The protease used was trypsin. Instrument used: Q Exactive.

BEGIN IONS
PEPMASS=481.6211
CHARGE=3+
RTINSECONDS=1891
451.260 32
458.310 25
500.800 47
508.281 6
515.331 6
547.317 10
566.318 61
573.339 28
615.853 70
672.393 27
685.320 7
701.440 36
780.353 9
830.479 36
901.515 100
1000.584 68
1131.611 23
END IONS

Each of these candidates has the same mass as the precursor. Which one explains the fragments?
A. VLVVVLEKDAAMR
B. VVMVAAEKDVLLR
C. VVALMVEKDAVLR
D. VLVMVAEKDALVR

D - VLVMVAEKDALVR.

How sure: very high, 99%
Fragment annotation:
y8++ 451.260
y4 458.310
y9++ 500.800
y10++ 566.318
y5 573.339
y11++ 615.853
y12++ 672.393
y6 701.440
y7 830.479
y8 901.515
y9 1000.584
y10 1131.611